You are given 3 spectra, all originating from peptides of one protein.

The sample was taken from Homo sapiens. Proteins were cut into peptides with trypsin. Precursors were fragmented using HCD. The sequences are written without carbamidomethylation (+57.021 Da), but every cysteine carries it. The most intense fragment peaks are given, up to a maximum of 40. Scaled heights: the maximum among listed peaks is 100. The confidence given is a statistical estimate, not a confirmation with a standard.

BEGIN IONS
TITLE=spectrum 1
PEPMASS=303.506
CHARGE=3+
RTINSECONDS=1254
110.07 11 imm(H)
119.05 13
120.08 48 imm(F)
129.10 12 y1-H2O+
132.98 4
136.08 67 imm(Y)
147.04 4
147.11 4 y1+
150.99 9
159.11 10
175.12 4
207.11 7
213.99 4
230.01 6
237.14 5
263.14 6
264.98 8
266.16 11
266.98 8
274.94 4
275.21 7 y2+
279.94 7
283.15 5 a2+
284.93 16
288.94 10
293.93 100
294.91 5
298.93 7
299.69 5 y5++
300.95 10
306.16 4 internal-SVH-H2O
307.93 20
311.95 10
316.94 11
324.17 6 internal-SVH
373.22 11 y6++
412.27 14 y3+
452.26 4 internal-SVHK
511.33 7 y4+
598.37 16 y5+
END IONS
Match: YFSVHKK
Certainty: 0.99
Other candidates: none in contention

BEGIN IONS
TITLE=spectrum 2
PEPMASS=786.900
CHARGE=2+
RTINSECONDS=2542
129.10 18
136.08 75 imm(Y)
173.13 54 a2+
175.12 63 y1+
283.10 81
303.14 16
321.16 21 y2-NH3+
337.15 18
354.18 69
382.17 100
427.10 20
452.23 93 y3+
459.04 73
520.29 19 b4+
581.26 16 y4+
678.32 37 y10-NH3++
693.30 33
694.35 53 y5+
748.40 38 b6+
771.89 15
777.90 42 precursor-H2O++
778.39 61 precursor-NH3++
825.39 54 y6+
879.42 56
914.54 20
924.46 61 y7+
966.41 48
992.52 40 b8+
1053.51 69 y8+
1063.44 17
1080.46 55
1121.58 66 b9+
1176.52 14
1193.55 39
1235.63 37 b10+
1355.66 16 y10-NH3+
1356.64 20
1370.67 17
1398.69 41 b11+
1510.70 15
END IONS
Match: SLYREVMLENYR
Certainty: 0.99
Other candidates: none in contention

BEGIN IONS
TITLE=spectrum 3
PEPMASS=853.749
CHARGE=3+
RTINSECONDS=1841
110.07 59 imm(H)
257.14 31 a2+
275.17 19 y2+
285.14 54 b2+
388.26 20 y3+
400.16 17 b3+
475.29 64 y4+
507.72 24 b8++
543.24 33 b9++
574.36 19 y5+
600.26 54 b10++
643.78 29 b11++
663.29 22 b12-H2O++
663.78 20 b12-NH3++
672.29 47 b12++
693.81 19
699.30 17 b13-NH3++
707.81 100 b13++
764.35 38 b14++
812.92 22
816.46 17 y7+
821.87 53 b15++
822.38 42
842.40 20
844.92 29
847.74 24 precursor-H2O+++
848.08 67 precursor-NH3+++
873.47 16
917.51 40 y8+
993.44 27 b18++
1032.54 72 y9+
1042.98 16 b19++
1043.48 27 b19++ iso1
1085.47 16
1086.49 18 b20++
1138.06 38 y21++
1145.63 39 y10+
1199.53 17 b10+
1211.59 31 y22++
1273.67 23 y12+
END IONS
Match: HFDNRESQANSGALDTNQVSLQK
Certainty: 0.99
Other candidates: none in contention

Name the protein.
Neurotrophin receptor-interacting factor homolog (ZNF274, Q96GC6).

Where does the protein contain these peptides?
SLYREVMLENYR (37-48), HFDNRESQANSGALDTNQVSLQK (399-421), YFSVHKK (521-527).

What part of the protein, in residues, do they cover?
6%, that is 42 of 653 residues.